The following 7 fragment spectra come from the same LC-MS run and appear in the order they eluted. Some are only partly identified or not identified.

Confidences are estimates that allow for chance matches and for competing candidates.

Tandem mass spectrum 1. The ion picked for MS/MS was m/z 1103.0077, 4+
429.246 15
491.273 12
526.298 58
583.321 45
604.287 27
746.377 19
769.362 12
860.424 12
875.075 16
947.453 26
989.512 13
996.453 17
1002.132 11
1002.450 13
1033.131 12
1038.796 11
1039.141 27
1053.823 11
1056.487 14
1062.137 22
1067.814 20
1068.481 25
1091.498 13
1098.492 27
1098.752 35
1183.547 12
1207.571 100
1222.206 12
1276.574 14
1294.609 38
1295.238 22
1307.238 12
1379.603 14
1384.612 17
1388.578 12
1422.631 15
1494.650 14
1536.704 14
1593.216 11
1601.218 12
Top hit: KQPHGGQQKPSYGSGYQSHQGQQQSYNQSPYSNYGPPQGK isolated at M+1 (confidence 0.80)
Precursor neutral mass: 4408.002 Da (M+1 peak)
Fragment assignments: 429.246 = y4; 526.298 = y5; 583.321 = y6; 746.377 = y7; 860.424 = y8; 947.453 = y9; 1207.571 = y11; 604.287 = y11 2+; 1294.609 = y12; 1536.704 = y14; 1384.612 = y38 3+; 491.273 = b4; 989.512 = b9; 1183.547 = b22 2+; 1038.796 = b28 3+; 1601.218 = b29 2+; 1067.814 = b29 3+; 1276.574 = y12-H2O; 1098.492 = precursor-NH3 4+; 1098.752 = precursor-NH3 4+ isotope

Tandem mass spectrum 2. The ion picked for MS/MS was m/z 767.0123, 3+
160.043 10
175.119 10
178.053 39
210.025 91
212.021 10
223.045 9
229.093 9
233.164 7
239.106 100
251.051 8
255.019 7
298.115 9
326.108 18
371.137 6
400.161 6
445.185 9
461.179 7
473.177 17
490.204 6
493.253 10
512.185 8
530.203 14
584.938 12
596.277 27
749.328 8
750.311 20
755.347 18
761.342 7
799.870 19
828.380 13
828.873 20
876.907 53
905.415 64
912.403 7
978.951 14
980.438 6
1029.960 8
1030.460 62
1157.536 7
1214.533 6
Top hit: GGGGNFGPGPGSNFR(me2)GGSDGYGSGR (confidence 0.35)
Precursor neutral mass: 2298.015 Da
Fragment assignments: 175.119 = y1; 596.277 = y6; 799.870 = y16 2+; 828.380 = y17 2+; 876.907 = y18 2+; 905.415 = y19 2+; 978.951 = y20 2+; 229.093 = b4; 490.204 = b6; 326.108 = b5-NH3; 473.177 = b6-NH3; 530.203 = b7-NH3; 761.342 = precursor-NH3 3+

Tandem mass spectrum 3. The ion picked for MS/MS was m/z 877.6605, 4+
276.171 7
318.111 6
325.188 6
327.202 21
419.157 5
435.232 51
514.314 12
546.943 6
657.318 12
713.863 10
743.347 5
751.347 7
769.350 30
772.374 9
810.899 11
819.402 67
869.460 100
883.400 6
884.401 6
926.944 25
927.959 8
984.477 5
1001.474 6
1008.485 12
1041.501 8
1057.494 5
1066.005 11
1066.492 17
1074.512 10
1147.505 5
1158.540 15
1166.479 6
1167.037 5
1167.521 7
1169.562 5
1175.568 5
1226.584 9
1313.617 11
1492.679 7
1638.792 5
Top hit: no confident match
Precursor neutral mass: 3506.613 Da

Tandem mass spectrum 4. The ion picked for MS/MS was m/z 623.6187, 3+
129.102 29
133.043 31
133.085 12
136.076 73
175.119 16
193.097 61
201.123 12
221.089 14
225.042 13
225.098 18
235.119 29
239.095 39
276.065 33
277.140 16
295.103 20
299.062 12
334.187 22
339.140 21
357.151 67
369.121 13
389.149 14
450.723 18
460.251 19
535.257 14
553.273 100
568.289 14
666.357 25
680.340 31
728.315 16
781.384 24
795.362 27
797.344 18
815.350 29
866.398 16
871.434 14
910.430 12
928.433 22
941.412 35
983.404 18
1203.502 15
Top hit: GYPHLC(cam)SIC(cam)DLPVHSN (confidence 0.99)
PTMs: carbamidomethylation on C6 and carbamidomethylation on C9
Mass error: -0.1 ppm
Matched intensity: 71%
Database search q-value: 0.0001
Precursor neutral mass: 1867.834 Da
Fragment assignments: 357.151 = y3; 553.273 = y5; 277.140 = y5 2+; 666.357 = y6; 781.384 = y7; 941.412 = y8; 221.089 = b2; 568.289 = b5; 728.315 = b6; 815.350 = b7; 928.433 = b8; 1203.502 = b10; 339.140 = y3-H2O; 535.257 = y5-H2O; 797.344 = b7-H2O; 910.430 = b8-H2O; 193.097 = a2; 201.123 = int(SI); 225.098 = int(HS); 235.119 = int(PH); 276.065 = int(C(cam)D); 334.187 = int(PVH); 389.149 = int(IC(cam)D); 133.043 = imm. C(cam); 136.076 = imm. Y

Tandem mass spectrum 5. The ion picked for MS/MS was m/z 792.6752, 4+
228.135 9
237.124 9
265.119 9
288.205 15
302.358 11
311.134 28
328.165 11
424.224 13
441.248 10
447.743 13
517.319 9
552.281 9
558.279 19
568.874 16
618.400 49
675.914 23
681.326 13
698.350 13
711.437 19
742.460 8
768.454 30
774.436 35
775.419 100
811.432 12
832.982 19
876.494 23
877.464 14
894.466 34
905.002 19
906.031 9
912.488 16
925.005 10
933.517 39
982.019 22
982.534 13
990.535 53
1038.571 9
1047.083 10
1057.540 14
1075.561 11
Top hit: QAQLQELTYLNGGSENADVPVVR(me)GKPTLR (confidence 0.55); else QAQLQELTYLNGGSENADVPVVRGK(me)PTLR (confidence 0.20)
Too few site-determining ions to place the modification firmly.
Precursor neutral mass: 3166.672 Da
Fragment assignments under the best match: 288.205 = y2; 568.874 = y10 2+; 618.400 = y11 2+; 675.914 = y12 2+; 711.437 = y13 2+; 768.454 = y14 2+; 832.982 = y15 2+; 876.494 = y16 2+; 905.002 = y17 2+; 933.517 = y18 2+; 990.535 = y19 2+; 1047.083 = y20 2+; 328.165 = b3; 441.248 = b4; 698.350 = b6; 811.432 = b7; 912.488 = b8; 1075.561 = b9; 925.005 = y18-NH3 2+; 982.019 = y19-NH3 2+; 1038.571 = y20-NH3 2+; 311.134 = b3-NH3; 424.224 = b4-NH3; 552.281 = b5-NH3; 681.326 = b6-NH3; 894.466 = b8-H2O; 1057.540 = b9-H2O; 228.135 = int(LN); 237.124 = int(TY-CO); 265.119 = int(TY)

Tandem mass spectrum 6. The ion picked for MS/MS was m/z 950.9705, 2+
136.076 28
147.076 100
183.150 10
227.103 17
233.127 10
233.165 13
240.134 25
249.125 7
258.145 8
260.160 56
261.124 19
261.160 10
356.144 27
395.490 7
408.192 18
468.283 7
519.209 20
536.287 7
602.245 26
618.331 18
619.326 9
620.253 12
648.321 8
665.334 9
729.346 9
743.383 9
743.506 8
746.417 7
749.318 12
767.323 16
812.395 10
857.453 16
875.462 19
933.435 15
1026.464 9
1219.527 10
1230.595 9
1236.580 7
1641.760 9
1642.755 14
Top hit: EKPYFPIPEEYTFIQ (confidence 0.90)
PTMs: none
Mass error: -1.6 ppm
Matched intensity: 79%
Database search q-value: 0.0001
Precursor neutral mass: 1899.926 Da
Fragment assignments: 147.076 = y1; 260.160 = y2; 1026.464 = y8; 258.145 = b2; 665.334 = b5; 875.462 = b7; 1230.595 = b10; 1641.760 = b13; 240.134 = b2-H2O; 857.453 = b7-H2O; 812.395 = b13-H2O 2+; 227.103 = int(PE); 233.127 = int(PY-CO); 233.165 = int(FI-CO); 249.125 = int(TF); 261.124 = int(PY); 261.160 = int(FI); 356.144 = int(PEE); 408.192 = int(PYF); 519.209 = int(PEEY); 536.287 = int(KPYF); 618.331 = int(PYFPI); 620.253 = int(PEEYT); 729.346 = int(PIPEEY); 767.323 = int(PEEYTF); 136.076 = imm. Y; 1642.755 = b13 isotope

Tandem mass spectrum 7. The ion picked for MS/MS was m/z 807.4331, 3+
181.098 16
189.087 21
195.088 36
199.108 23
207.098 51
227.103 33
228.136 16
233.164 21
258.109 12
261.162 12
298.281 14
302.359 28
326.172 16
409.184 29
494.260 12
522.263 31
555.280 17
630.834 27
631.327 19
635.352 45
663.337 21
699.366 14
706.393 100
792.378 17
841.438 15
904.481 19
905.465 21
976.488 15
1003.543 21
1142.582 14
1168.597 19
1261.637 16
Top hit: GHVDILAPTVQELAALEKEAQTS (confidence 0.90)
PTMs: none
Mass error: +7.4 ppm
Matched intensity: 70%
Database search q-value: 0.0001
Precursor neutral mass: 2419.277 Da
Fragment assignments: 207.098 = y2; 663.337 = y6; 792.378 = y7; 905.465 = y8; 976.488 = y9; 195.088 = b2; 409.184 = b4; 522.263 = b5; 635.352 = b6; 706.393 = b7; 904.481 = b9; 1003.543 = b10; 630.834 = b12 2+; 189.087 = y2-H2O; 181.098 = int(PT-H2O); 199.108 = int(PT); 228.136 = int(VQ); 258.109 = int(QE); 555.280 = int(PTVQE)

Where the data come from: The material is from Homo sapiens. Protein digestion was performed with trypsin.